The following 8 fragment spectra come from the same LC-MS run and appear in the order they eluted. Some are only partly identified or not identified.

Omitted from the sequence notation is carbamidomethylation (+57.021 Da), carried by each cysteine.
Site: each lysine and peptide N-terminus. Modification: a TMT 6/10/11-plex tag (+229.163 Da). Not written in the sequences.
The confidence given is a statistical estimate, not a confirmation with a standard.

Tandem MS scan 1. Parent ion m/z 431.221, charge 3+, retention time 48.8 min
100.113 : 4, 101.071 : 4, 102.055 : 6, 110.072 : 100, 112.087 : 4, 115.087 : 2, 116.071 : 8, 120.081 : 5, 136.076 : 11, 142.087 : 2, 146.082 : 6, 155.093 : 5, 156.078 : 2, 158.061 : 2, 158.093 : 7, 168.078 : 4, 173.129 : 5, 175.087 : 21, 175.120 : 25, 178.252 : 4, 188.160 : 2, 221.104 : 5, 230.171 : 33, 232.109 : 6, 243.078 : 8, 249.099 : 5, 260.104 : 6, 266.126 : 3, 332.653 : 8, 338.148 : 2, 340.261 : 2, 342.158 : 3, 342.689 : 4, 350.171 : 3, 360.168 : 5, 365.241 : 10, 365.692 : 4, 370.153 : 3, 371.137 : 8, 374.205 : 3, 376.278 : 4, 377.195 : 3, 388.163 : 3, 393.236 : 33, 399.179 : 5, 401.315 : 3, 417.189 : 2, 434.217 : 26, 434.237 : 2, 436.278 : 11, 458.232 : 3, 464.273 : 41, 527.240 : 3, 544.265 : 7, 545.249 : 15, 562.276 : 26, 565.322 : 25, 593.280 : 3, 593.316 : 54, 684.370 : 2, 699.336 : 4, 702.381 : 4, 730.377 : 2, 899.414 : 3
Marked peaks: Imm-Q (101.071), Imm-E (102.055), Imm-H (110.072), Imm-R-NH3 (112.087), Imm-Y (136.076), y1-NH3 (158.093), y1 (175.120), whole tag (230.171), internal GW[Oxidation]-CO (232.109), internal GW[Oxidation] (260.104), internal HQ (266.126), internal AEH (338.148), y5²⁺ (350.171), y2-NH3 (360.168), a1 (365.241), b4²⁺ (365.692), y2 (377.195), internal QGW[Oxidation] (388.163), b1 (393.236), y3-NH3 (417.189), y3 (434.217), a2 (436.278), b6²⁺ (458.232), b2 (464.273), y4-H2O (544.265), y4-NH3 (545.249), y4 (562.276), a3 (565.322), b3 (593.316), y5 (699.336), a4 (702.381), b4 (730.377), y7 (899.414)
Best match: YAEHQGW[Oxidation]R
Est. probability: 90%
Bond coverage: 7 of 7
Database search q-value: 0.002

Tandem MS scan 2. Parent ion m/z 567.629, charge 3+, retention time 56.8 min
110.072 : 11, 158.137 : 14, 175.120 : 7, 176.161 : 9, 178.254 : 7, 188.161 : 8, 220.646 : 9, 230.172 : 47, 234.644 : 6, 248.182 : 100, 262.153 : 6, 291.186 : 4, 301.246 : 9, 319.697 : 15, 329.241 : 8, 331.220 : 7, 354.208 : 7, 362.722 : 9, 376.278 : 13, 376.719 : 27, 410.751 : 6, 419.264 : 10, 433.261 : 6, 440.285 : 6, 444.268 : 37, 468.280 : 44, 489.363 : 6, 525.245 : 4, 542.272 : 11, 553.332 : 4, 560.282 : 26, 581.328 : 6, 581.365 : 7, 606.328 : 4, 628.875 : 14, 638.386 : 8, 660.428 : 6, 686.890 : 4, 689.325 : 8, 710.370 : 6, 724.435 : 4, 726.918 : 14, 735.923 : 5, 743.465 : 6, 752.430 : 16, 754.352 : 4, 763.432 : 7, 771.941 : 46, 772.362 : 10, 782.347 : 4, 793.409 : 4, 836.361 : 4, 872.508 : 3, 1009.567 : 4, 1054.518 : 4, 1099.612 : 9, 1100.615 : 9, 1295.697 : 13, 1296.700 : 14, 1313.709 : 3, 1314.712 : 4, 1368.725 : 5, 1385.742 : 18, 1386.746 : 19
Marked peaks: Imm-H (110.072), y1 (175.120), whole tag (230.172), b2²⁺ (234.644), y2 (262.153), b3²⁺ (291.186), b4²⁺ (319.697), b1 (331.220), b5²⁺ (376.719), b6²⁺ (433.261), a2 (440.285), b2 (468.280), y5-H2O (542.272), y5 (560.282), b3 (581.365), b4 (638.386), y6 (689.325), a5 (724.435), b5 (752.430), y7-CH4SO (772.362), y7 (836.361)
Best match: THLGNIM[Oxidation]EP[Oxidation]ANSR
Est. probability: 70%
Other contenders: other (confidence 30%)

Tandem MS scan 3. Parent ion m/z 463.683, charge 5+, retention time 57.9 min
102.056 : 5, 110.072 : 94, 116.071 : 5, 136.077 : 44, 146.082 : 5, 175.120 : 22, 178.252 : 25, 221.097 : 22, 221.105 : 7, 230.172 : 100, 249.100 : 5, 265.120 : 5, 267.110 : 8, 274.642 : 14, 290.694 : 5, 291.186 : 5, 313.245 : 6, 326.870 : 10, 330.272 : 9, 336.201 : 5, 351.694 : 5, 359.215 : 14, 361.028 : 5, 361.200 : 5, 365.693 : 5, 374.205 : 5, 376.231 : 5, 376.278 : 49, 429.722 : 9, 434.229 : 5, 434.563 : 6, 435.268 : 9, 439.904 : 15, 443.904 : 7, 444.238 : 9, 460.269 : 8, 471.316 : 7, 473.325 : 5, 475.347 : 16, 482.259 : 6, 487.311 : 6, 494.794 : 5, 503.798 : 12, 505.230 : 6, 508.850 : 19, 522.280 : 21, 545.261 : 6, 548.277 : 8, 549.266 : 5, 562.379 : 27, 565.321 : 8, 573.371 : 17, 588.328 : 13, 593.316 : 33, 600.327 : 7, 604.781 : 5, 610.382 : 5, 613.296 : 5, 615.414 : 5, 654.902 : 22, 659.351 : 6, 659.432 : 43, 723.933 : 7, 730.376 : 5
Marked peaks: Imm-E (102.056), Imm-H (110.072), Imm-Y (136.077), whole tag (230.172), internal EH-H2O (249.100), internal EH (267.110), b4³⁺ (336.201), y1 (376.278), b3²⁺ (435.268), y2 (475.347), internal EK (487.311), b4-H2O²⁺ (494.794), b4²⁺ (503.798), y5²⁺ (508.850), y3 (562.379), y6²⁺ (573.371), y7²⁺ (654.902), y4 (659.432)
Best match: KH[Oxidation]EHYEKPSVK
Est. probability: 65%
Other contenders: KHEH[Oxidation]YEKPSVK (confidence 5%); other (confidence 30%)
The peaks do not settle the modification site.

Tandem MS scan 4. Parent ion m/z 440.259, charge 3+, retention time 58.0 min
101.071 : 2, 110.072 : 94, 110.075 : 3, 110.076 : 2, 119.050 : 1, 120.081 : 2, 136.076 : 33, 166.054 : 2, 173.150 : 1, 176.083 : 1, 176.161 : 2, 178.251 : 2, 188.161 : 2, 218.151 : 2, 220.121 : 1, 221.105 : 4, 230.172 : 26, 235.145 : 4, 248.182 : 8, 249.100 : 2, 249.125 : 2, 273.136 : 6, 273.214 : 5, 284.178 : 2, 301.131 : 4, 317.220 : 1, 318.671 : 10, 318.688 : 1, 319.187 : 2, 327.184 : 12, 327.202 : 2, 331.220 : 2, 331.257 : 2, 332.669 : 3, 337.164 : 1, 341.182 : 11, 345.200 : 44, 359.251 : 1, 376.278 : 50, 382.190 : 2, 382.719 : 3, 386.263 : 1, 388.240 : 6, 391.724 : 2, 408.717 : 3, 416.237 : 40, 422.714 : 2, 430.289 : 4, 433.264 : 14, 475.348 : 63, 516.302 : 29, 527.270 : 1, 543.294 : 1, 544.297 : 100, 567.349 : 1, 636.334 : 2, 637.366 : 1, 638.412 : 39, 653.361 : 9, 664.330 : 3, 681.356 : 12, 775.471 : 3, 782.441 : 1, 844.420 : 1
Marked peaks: Imm-Q (101.071), Imm-H (110.072), Imm-Y (136.076), whole tag (230.172), internal HY-CO (273.136), internal HY (301.131), b4-NH3²⁺ (332.669), internal AQH (337.164), b4²⁺ (341.182), b1 (345.200), y1-NH3 (359.251), y1 (376.278), y4²⁺ (388.240), b2 (416.237), b5²⁺ (422.714), y2 (475.348), a3 (516.302), b3-NH3 (527.270), b3 (544.297), y3 (638.412), a4 (653.361), b4-NH3 (664.330), b4 (681.356), y4 (775.471), b5 (844.420)
Best match: N[Deamidated]AQHYVK
Est. probability: 99%
Bond coverage: 6 of 6
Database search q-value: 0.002

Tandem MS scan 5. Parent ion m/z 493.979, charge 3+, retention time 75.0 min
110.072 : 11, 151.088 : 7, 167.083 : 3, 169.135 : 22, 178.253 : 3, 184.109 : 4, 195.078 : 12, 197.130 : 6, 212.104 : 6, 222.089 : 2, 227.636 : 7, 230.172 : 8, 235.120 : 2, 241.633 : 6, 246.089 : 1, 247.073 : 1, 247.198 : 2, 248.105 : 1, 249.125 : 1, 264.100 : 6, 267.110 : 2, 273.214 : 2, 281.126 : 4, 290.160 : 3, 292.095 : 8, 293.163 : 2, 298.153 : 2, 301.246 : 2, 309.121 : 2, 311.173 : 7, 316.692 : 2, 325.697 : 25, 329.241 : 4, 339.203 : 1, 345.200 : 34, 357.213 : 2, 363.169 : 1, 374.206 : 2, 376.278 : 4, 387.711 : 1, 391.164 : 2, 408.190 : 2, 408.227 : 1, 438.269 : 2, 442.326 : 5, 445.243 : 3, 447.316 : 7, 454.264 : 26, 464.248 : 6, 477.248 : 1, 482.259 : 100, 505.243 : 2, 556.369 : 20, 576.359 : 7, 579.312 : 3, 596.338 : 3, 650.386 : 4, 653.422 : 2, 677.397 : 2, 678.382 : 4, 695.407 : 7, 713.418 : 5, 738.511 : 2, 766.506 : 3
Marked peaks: Imm-H (110.072), whole tag (230.172), a1 (301.246), b1 (329.241), y4²⁺ (357.213), y1 (376.278), b2 (442.326), y2 (447.316), b3 (556.369), y3 (576.359), b4 (653.422), y4-H2O (695.407), y4 (713.418), a5 (738.511), b5 (766.506)
Best match: VINPLHEAK with an M+1 precursor
Est. probability: 99%
Bond coverage: 8 of 8
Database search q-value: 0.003

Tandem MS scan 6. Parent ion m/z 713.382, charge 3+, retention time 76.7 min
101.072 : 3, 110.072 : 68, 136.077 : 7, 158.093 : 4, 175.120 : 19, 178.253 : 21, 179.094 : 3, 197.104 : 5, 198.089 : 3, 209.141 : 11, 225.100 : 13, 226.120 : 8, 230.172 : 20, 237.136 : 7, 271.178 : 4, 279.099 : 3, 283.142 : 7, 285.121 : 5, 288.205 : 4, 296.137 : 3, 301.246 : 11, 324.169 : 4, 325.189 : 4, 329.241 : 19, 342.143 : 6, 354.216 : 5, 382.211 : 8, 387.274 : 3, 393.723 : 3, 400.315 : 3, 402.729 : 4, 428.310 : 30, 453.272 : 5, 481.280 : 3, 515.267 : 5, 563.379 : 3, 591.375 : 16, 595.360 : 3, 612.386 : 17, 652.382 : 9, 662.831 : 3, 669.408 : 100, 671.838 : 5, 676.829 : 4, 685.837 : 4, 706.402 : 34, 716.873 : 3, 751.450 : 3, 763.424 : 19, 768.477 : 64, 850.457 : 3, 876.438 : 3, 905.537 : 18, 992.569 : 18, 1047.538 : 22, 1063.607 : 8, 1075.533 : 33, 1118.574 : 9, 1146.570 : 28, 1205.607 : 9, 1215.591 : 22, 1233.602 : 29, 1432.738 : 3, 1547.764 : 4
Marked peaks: Imm-Q (101.072), Imm-H (110.072), Imm-Y (136.077), y1-NH3 (158.093), y1 (175.120), internal SH-CO (197.104), internal HV-CO (209.141), internal SH (225.100), internal PQ (226.120), whole tag (230.172), internal HV (237.136), y2-NH3 (271.178), internal YD (279.099), internal GPQ (283.142), y2 (288.205), internal ASH (296.137), a1 (301.246), internal SHV (324.169), internal PQV (325.189), b1 (329.241), internal VGPQ (382.211), y3 (387.274), a2 (400.315), b2 (428.310), y8²⁺ (453.272), a3 (563.379), b3 (591.375), y5-NH3 (595.360), y5 (612.386), y6-NH3 (652.382), y6 (669.408), b12-H2O²⁺ (676.829), b12²⁺ (685.837), b4 (706.402), y15²⁺ (716.873), y7-NH3 (751.450), b5 (763.424), y7 (768.477), b6 (850.457), b16²⁺ (876.438), y8 (905.537), y9 (992.569), a9 (1047.538), y10 (1063.607), b9 (1075.533), a10 (1118.574), b10 (1146.570), a11 (1205.607), b11-H2O (1215.591), b11 (1233.602), y15 (1432.738), y16 (1547.764)
Best match: VVYDGSN[Ammonia-loss]GAASHVGPQVLR
Est. probability: 70%
Other contenders: other (confidence 30%)

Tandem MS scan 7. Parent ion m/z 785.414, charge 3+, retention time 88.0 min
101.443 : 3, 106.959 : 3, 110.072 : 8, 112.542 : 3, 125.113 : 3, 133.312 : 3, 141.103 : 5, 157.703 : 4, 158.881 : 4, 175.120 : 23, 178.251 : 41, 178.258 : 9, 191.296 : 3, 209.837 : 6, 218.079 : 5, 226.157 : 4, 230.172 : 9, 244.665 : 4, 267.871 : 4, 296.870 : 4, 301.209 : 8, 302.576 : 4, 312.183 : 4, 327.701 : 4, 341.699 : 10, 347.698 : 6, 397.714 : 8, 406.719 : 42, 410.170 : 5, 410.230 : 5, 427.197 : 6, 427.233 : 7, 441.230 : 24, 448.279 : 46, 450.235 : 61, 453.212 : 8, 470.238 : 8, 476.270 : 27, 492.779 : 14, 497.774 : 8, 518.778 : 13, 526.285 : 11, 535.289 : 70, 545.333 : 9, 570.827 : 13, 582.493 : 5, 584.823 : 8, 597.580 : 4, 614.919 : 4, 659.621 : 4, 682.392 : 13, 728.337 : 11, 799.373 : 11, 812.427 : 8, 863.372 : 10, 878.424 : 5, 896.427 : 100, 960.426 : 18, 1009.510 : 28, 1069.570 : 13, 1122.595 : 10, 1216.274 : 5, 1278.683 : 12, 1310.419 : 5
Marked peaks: no assignments
Best match: no peptide assigned

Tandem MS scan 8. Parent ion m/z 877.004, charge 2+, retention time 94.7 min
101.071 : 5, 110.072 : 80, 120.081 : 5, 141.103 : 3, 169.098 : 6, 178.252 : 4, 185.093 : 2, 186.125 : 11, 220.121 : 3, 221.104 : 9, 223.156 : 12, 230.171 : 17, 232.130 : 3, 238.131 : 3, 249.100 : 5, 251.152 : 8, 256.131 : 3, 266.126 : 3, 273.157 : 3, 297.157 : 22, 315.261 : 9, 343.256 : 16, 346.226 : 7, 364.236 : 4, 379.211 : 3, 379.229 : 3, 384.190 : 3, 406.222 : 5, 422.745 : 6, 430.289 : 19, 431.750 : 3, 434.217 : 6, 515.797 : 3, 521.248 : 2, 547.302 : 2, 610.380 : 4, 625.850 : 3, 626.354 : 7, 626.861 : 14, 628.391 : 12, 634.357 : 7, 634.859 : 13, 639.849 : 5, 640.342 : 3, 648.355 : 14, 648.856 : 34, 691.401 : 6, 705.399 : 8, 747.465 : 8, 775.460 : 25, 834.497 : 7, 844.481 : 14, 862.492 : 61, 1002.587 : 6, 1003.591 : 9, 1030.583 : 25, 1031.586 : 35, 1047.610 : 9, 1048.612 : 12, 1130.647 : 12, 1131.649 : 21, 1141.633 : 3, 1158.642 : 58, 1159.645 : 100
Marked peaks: Imm-Q (101.071), Imm-H (110.072), Imm-F (120.081), internal PA-CO (141.103), internal PA (169.098), internal SP (185.093), internal HI-CO (223.156), whole tag (230.171), y2 (232.130), internal QH-CO (238.131), internal HI (251.152), internal SPA (256.131), internal QH (266.126), internal PAQ (297.157), a1 (315.261), b1 (343.256), internal HII (364.236), internal QHI (379.211), internal SPAQ (384.190), b2 (430.289), internal PAQH (434.217), internal PAQHI (547.302), b4-H2O (610.380), b4 (628.391), b10²⁺ (648.355), a5 (747.465), b5 (775.460), a6 (834.497), b6-H2O (844.481), b6 (862.492), a8 (1002.587), b8 (1030.583), a9 (1130.647), b9 (1158.642)
Best match: ISPTFSPAQHIIVN
Est. probability: 99%
Bond coverage: 9 of 13
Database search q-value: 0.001

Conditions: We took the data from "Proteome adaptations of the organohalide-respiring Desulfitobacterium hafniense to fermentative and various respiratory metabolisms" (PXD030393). Sampled organism(s): Desulfitobacterium hafniense DCB-2. The peptides come from proteins digested with trypsin. Spectra were acquired by HCD fragmentation; the instrument was Orbitrap Fusion Lumos.